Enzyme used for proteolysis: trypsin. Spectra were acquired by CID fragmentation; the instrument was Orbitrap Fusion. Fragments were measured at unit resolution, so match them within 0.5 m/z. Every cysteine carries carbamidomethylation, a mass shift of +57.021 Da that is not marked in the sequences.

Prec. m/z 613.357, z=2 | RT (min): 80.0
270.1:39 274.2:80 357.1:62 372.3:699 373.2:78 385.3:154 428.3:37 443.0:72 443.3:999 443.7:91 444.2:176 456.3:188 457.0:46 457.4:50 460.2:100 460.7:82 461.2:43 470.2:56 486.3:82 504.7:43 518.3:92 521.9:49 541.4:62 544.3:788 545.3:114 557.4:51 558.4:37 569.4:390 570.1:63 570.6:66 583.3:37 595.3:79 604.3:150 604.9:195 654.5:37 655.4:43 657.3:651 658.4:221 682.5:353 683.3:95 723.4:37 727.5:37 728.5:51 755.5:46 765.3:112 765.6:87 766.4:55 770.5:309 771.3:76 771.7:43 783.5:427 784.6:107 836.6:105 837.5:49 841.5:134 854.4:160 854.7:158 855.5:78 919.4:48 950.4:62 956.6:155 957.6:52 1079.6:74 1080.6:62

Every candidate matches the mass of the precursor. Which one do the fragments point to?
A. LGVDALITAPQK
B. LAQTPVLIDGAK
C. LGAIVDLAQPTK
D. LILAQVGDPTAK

Best fit: A
Matched b and y ions per candidate: 15 for A, 4 for B, 5 for C and 2 for D.

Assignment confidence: firm, 99%
Marked peaks: b3 at 270.1 | y3 at 372.3 | y3 M+1 at 373.2 | b4 at 385.3 | a5 at 428.3 | y4 at 443.3 | b5 at 456.3 | a6 at 541.4 | y5 at 544.3 | y5 M+1 at 545.3 | b6 at 569.4 | prec-H2O²⁺ at 604.3 | a7 at 654.5 | y6 at 657.3 | y6 M+1 at 658.4 | b7 at 682.5 | b7 M+1 at 683.3 | a8 at 755.5 | y7 at 770.5 | y7 M+1 at 771.3 | b8 at 783.5 | b8 M+1 at 784.6 | b9-H2O at 836.6 | b9-H2O M+1 at 837.5 | y8 at 841.5 | b9 at 854.4 | y9 at 956.6 | y9 M+1 at 957.6 | b11 at 1079.6 | b11 M+1 at 1080.6